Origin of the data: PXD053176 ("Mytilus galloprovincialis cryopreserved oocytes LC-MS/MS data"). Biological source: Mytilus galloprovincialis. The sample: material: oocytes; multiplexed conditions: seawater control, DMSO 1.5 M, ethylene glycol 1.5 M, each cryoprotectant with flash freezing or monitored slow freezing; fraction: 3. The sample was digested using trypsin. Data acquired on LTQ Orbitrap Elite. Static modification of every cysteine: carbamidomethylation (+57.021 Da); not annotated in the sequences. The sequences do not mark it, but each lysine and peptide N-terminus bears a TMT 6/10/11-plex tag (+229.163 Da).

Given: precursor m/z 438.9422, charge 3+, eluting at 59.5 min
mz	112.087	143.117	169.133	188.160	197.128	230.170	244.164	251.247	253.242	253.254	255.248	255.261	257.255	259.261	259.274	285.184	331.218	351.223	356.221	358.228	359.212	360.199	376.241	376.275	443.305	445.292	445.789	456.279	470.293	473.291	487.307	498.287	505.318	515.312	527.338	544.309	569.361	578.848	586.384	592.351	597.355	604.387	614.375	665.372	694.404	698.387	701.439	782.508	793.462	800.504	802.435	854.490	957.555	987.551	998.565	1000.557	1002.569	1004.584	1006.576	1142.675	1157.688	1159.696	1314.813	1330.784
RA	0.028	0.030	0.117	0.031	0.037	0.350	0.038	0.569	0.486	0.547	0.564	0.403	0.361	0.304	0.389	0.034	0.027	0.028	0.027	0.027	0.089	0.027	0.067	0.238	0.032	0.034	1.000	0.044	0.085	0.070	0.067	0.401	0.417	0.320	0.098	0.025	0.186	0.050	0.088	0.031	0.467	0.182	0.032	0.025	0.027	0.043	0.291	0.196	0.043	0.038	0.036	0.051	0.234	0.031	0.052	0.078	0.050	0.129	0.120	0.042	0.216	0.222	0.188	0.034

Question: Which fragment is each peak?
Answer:
112.087 → immonium R-NH3
230.170 → tag ion
331.218 → a1+
351.223 → y4++
356.221 → b4++
359.212 → b1+
376.275 → y1+
470.293 → y6-NH3++
487.307 → y2-H2O+
498.287 → b2-NH3+
505.318 → y2+
515.312 → b2+
586.384 → a3+
597.355 → b3-NH3+
604.387 → y3+
694.404 → b4-NH3+
701.439 → y4+
800.504 → y5+
1314.813 → parent+

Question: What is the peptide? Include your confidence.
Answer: ERVPVEK
How sure: confident
Other contenders: none close